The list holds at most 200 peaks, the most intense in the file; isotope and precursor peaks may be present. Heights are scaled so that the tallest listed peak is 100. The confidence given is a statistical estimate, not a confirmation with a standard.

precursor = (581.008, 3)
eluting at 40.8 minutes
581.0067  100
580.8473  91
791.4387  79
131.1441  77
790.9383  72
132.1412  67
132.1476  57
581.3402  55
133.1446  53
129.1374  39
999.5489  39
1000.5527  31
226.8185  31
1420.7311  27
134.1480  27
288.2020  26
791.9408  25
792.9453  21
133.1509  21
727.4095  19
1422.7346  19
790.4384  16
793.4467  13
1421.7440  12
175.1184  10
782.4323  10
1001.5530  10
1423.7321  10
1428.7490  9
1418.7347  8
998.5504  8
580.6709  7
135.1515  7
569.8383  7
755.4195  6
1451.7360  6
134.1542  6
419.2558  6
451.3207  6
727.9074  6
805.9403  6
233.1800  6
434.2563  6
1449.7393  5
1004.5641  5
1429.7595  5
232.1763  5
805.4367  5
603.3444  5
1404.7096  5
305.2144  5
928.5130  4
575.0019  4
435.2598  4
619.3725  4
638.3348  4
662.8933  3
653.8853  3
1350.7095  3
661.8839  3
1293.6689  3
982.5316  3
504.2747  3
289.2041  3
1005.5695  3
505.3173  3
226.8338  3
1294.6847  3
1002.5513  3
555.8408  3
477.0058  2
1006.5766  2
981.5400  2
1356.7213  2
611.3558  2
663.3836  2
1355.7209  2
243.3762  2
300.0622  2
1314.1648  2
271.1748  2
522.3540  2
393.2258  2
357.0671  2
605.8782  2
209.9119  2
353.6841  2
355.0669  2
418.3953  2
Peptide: (+304.21)-NTGK(+304.21)EVSEIR (near certain)
Mods: a TMTpro tag on the N-terminus and a TMTpro tag on K4; Elemental formula: C62[13C]14H131N17[15N]4O24; Monoisotopic mass: 1740.0027 Da; Explained intensity: 48%; Bond coverage: 8 of 9; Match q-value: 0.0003; Precursor neutral mass: 1740.002 Da; Order not fixed by the main ion series: G3-K4
Peak assignments: [(175.1184, "y1"), (288.2020, "y2"), (504.2747, "y4"), (603.3444, "y5"), (611.3558, "y8^2"), (661.8839, "y9^2"), (419.2558, "b1"), (505.3173, "b4^2"), (569.8383, "b5^2"), (619.3725, "b6^2"), (662.8933, "b7^2"), (727.4095, "b8^2"), (271.1748, "y2-NH3"), (653.8853, "b7-H2O^2"), (575.0019, "precursor-H2O^3"), (581.0067, "precursor^3"), (305.2144, "cleaved tag"), (129.1374, "reporter"), (131.1441, "reporter"), (132.1412, "reporter"), (132.1476, "reporter"), (133.1446, "reporter"), (133.1509, "reporter"), (134.1480, "reporter"), (134.1542, "reporter"), (135.1515, "reporter"), (289.2041, "y2 13C"), (581.3402, "precursor^3 13C"), (727.9074, "b8^2 13C")]

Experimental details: Digest: trypsin. Measurements were performed with Orbitrap Fusion Lumos as the instrument.